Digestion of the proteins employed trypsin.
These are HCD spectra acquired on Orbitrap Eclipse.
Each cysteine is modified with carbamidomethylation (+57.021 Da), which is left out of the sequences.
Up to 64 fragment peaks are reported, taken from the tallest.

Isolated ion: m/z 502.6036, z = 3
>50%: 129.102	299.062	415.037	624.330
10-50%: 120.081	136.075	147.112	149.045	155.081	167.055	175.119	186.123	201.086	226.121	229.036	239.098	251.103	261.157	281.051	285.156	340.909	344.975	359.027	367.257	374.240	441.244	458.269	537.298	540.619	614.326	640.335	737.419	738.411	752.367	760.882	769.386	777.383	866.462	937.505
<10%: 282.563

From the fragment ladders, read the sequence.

The precursor sits at m/z 502.6036 with charge 3+, so the neutral mass is 1504.789 Da.

For the y series, read from the C-terminus and start from water plus a proton (19.018):
y1 147.112: +128.094 = K
y2 261.157: +114.045 = N
y3 374.240: +113.083 = L/I
y4 537.298: +163.058 = Y
y5 624.330: +87.032 = S
y6 737.419: +113.089 = L/I
y7 866.462: +129.043 = E
y8 937.505: +71.043 = A
Between the last y ion and the whole peptide (MH+): 568.29 = an unresolved gap

b ions, from the N-terminus, starting at a proton (1.007):
b2 186.123: +185.116 = tentatively G + K, order unknown
b? 441.244: +255.121 = an unresolved gap
b? 640.335: +199.091 = tentatively A + Q, order unknown
b? 769.386: +129.051 = E

The complement of y 937.505 lies 128.05 from b 441.244: Q

Together the steps give [185.116 Da][255.121 Da]QAELSYLNK, with each open stretch written as its mass. Any L could be I.

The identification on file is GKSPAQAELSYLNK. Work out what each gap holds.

GK weighs 185.116, for the gap of 185.116.
SPA weighs 255.122, for the gap of 255.121.
The whole peptide comes to 1504.789 Da, against 1504.789 measured.

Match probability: 99%
Matched peaks:
129.102	y1-H2O+
624.330	y5+
136.075	Imm-Y
261.157	y2+
737.419	y6+
374.240	y3+
537.298	y4+
441.244	b5+
614.326	b12-H2O++
147.112	y1+
937.505	y8+
866.462	y7+
186.123	b2+
285.156	b6++
752.367	b8-NH3+
769.386	b8+
640.335	b7+